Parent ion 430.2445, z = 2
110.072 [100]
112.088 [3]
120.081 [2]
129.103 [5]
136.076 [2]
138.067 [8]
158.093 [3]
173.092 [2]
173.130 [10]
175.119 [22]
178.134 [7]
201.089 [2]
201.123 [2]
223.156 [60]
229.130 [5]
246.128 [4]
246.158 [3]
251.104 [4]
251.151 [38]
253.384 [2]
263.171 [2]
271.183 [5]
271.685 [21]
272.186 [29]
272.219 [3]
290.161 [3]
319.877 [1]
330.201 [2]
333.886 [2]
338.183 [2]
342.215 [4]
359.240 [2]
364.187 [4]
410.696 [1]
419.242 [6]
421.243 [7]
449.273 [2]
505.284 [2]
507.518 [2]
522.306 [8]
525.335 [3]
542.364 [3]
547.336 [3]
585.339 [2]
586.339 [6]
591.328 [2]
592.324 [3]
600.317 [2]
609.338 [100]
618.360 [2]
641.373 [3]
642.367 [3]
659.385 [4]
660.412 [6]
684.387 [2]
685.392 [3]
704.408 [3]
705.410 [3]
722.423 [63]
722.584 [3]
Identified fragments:
y1 +R 175.12
y2 +A 246.16
y3 +L 359.24
y4 +Y 522.31
y5 +S 609.34
y6 +L 722.42
b2 +HL 251.15
b3 +S 338.18
y1-NH3 158.09
y2-NH3 229.13
y3-NH3 342.22
y4-NH3 505.28
y5-H2O 591.33
y6-H2O 704.41
a2 223.16
p-H2O^2 421.24
int(LS-CO) 173.13
int(LS) 201.12
int(SY) 251.10
int(LSY) 364.19
immonium H 110.07
immonium R-NH3 112.09
immonium Y 136.08
Sequences that fit:
1) HLSYLAR 99%
Theoretical neutral mass: 858.4712 Da; Cleavages seen: 6 of 6; Protein: Precorrin-6Y C5,15-methyltransferase (Decarboxylating) (SAMN02745219_00955, A0A1M6DL28); Position in protein: 37-43; Neutral mass: 858.474 Da; Residues whose order the peaks leave open: none

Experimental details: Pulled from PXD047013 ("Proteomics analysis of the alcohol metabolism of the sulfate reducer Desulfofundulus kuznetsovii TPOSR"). This sample is of Desulfofundulus sp. TPOSR origin. Experimental condition: strain: TPOSR (DSM 110707); genome: GCF_011393055.1; material: cells; treatment: lactate (20 mM) as electron donor; time: mid-exponential phase. The digest was prepared with trypsin. Instrument and fragmentation method: Orbitrap Exploris 480, HCD.